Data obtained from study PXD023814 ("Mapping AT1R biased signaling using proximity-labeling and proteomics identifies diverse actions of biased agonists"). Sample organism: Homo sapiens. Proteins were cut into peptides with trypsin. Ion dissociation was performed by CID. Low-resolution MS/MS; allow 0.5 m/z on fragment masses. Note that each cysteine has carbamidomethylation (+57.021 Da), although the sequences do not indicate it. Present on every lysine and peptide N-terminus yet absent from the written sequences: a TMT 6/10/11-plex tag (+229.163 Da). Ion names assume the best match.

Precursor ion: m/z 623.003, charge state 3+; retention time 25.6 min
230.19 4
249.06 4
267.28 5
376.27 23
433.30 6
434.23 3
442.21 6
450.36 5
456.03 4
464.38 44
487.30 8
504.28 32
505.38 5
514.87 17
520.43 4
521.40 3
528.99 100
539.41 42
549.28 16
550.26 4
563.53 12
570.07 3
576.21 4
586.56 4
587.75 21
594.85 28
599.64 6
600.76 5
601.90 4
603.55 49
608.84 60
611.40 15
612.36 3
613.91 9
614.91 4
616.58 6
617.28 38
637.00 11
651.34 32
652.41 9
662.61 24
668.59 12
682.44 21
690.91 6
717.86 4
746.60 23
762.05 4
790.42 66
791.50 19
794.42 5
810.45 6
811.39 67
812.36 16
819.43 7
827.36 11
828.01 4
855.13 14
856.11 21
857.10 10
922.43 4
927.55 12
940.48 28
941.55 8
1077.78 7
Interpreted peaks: 376.27 [y(1)], 464.38 [b(6)++], 487.30 [y(2)-NH3], 504.28 [y(2)], 505.38 [y(2) iso1], 528.99 [b(7)++], 539.41 [y(6)++], 549.28 [b(3)], 550.26 [b(3) iso1], 603.55 [y(7)++], 608.84 [b(8)++], 617.28 [p-H2O+++], 651.34 [y(3)], 652.41 [y(3) iso1], 682.44 [b(9)++], 746.60 [b(10)++], 790.42 [b(5)], 791.50 [b(5) iso1], 794.42 [y(4)-NH3], 811.39 [y(4)], 812.36 [y(4) iso1], 922.43 [y(5)-H2O], 927.55 [b(6)], 940.48 [y(5)], 941.55 [y(5) iso1]
Possible sequences: {"ATFIQHECFQK": 0.99}
Chemical formula: C79[13C]8H133N19[15N]2O22S
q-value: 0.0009
Source protein: Plakophilin-2 (PKP2, Q99959)
Residues: 374-384
Neutral mass: 1865.987 Da
Termini: one end was not made by the enzyme